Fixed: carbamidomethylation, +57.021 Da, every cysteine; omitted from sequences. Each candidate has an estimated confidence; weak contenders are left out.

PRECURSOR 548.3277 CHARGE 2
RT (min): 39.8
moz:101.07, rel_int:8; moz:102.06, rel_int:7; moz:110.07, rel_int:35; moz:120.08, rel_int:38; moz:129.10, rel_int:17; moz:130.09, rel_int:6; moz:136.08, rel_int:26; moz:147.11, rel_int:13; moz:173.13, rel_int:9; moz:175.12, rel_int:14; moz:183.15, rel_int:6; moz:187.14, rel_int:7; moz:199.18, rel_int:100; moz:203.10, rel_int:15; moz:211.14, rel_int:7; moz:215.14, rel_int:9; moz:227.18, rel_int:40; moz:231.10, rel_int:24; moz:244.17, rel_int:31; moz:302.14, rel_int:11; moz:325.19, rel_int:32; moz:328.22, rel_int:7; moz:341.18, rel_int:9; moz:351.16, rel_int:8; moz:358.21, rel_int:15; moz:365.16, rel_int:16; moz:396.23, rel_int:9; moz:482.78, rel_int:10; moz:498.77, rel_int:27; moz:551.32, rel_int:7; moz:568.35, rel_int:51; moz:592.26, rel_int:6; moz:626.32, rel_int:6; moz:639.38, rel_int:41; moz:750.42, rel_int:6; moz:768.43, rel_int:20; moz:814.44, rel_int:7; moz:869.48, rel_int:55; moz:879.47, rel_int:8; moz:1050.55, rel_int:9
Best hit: LLTEAPLNPK
Estimated confidence: 0.99
Theoretical neutral mass: 1094.6336 Da | Precursor error: +6.6 ppm | Matched intensity: 72% | Backbone bonds with an ion: 7 of 9 | Termini: one end was not made by the enzyme | Order not shown by the fragments: P6-L7
Peak annotations: imm E 102.06; y1-18 129.10; y1-17 130.09; y1 147.11; internal-PL-28 183.15; internal-LT-28 187.14; a2 199.18; internal-TE-28 203.10; internal-PL 211.14; internal-LT 215.14; b2 227.18; internal-TE 231.10; y2 244.17; internal-TEA 302.14; internal-PLN 325.19; b3 328.22; y3-17 341.18; y3 358.21; internal-APLN 396.23; y9-18^2 482.78; y5-17 551.32; y5 568.35; y6 639.38; y7-18 750.42; y7 768.43; y8 869.48

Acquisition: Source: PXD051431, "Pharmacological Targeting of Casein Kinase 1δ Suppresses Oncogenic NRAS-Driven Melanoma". Taxon: Homo sapiens. The digestion used trypsin. Instrument = Q Exactive; fragmentation = HCD.